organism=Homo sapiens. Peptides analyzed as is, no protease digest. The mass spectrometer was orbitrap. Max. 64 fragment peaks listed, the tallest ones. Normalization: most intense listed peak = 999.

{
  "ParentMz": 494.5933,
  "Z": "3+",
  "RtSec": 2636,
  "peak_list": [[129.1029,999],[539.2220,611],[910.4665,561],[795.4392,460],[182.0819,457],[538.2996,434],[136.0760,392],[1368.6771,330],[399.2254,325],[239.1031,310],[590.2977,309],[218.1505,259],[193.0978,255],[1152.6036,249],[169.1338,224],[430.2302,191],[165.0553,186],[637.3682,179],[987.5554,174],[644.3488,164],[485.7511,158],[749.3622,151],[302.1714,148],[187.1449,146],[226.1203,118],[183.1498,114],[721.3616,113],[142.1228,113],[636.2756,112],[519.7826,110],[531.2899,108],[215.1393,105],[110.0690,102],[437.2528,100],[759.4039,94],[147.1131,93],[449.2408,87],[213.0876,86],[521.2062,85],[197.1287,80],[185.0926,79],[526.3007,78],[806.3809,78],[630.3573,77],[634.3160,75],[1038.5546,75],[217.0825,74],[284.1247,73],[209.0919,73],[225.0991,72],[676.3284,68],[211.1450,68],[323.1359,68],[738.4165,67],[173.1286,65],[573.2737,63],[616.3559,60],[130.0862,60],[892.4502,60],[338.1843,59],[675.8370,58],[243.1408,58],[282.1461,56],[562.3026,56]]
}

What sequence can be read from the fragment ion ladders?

Since the precursor at m/z 494.5933 has charge 3+, its neutral mass is 1480.758 Da.

Series: y; read from: C-terminus; start: water plus a proton (19.018):
y1 182.0819: +163.0641 = Y
y2 338.1843: +156.1024 = R
y3 437.2528: +99.0685 = V
y4 538.2996: +101.0468 = T
y5 637.3682: +99.0686 = V
y6 738.4165: +101.0483 = T
y7 795.4392: +57.0227 = G
y8 910.4665: +115.0273 = D
y9 1038.5546: +128.0881 = K
y10 1152.6036: +114.0490 = N
y12 1368.6771: +216.0735 = a gap consistent with C + L/I, or D + T, or E + S
Spacing between the final y ion and MH+: 113.09 = L/I

These singly charged ions give only part of the sequence: L[gap 216.0735]NKDGTVTVRY. Each L may be isoleucine.

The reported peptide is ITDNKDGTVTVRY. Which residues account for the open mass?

Gap 216.0735 -> TD (216.075)
Peptide mass: 1480.752 Da (calculated).

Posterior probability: 99%
Peak identities: {"immonium Y": 136.08, "y1+": 182.08, "a2+": 187.14, "b2-H2O+": 197.13, "b2+": 215.14, "a3+": 302.17, "y2+": 338.18, "y3+": 437.25, "y9++": 519.78, "y4+": 538.30, "y11++": 634.32, "y5+": 637.37, "y12-H2O++": 675.84, "y12-NH3++": 676.33, "y6+": 738.42, "y7+": 795.44, "y8-H2O+": 892.45, "y8+": 910.47, "y9+": 1038.55, "y10+": 1152.60, "y12+": 1368.68}